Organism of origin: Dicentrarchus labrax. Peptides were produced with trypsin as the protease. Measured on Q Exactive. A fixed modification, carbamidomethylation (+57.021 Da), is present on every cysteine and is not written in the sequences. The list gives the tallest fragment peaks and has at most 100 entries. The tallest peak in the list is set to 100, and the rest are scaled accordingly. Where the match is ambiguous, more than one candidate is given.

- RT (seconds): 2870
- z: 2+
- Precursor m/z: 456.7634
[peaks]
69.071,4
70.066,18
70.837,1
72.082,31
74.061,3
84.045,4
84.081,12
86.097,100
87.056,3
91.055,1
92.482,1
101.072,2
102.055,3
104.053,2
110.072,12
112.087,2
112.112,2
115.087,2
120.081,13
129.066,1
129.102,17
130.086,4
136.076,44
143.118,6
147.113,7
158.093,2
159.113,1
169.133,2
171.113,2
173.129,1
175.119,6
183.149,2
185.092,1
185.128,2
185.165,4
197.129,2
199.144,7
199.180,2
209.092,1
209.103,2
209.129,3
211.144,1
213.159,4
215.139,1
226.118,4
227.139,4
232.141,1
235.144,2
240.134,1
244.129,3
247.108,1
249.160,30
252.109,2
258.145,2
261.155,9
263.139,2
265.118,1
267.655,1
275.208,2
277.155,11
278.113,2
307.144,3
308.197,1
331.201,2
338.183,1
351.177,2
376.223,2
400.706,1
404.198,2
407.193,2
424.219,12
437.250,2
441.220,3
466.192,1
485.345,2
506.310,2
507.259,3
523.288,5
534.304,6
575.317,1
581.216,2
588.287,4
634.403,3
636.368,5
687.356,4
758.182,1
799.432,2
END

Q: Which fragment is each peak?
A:
m/z 72.08: immonium V
m/z 84.08: immonium K-NH3
m/z 86.10: immonium L/I
m/z 87.06: immonium N
m/z 129.10: y1-H2O
m/z 130.09: y1-NH3
m/z 136.08: immonium Y
m/z 147.11: y1
m/z 185.17: internal IV-CO
m/z 213.16: internal IV
m/z 235.14: internal VY-CO
m/z 244.13: y2-NH3
m/z 249.16: a2
m/z 261.16: y2
m/z 263.14: internal VY
m/z 277.16: b2
m/z 278.11: internal YN
m/z 376.22: internal YIV
m/z 407.19: y3-NH3
m/z 424.22: y3
m/z 523.29: y4
m/z 636.37: y5
m/z 799.43: y6

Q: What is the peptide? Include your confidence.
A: IYIVYNK
Estimated confidence: high, 99%

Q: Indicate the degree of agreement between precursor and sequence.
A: Expected m/z 456.7631; deviation +0.6 ppm.

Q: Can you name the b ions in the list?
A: b2.